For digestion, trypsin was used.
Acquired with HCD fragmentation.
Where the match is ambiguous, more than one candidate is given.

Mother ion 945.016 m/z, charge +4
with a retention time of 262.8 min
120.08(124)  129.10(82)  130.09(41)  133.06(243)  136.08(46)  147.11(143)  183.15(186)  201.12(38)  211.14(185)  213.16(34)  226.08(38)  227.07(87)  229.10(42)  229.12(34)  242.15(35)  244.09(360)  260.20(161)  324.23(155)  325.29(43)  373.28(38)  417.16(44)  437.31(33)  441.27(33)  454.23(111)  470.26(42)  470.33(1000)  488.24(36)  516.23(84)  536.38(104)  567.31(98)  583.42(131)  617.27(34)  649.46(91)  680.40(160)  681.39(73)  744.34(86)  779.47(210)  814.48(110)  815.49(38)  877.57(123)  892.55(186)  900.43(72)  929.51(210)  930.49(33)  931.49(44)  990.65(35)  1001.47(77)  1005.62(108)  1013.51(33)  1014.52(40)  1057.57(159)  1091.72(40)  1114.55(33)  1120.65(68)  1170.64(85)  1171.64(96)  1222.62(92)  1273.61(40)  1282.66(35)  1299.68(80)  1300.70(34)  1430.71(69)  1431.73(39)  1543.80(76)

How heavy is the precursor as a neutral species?
Applying (m/z − 1.00728) × 4 yields 3776.035 Da.

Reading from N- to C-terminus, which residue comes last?
Lysine, written K.

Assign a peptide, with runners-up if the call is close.
1. DQPIILVLLDITPMMGVLDGVLMELQDC[+57.0215]ALPLLK (prob. 0.99)

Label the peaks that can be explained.
129.10: y1-H2O+, 130.09: y1-NH3+, 147.11: y1+, 183.15: internal PI-CO, 201.12: internal LD-CO, 211.14: internal PI, 213.16: internal LV, 226.08: b2-H2O+, 227.07: b2-NH3+, 229.10: internal PM, 229.12: internal LD, 242.15: internal LQ, 244.09: b2+, 260.20: y2+, 324.23: internal PII, 373.28: y3+, 417.16: internal PMMG, 437.31: internal PIIL, 441.27: internal VLLD, 454.23: b4+, 470.33: y4+, 516.23: internal PMMGV, 536.38: internal PIILV, 567.31: b5+, 583.42: y5+, 649.46: internal PIILVL, 680.40: b6+, 779.47: b7+, 814.48: y7+, 892.55: b8+, 929.51: y8+, 1005.62: b9+, 1057.57: y9+, 1120.65: b10+, 1170.64: y10+, 1171.64: y10+ isotope, 1282.66: y11-NH3+, 1299.68: y11+, 1543.80: y13+

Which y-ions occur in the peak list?
y1, y2, y3, y4, y5, y7, y8, y9, y10, y11 and y13.

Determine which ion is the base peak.
The ion observed at m/z 470.33 is y4+. It represents the last 4 residues (PLLK), charge 1+.

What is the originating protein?
Malate dehydrogenase, cytoplasmic (MDH1, P40925), residues 33 to 66.

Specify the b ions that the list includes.
b2, b4, b5, b6, b7, b8, b9 and b10.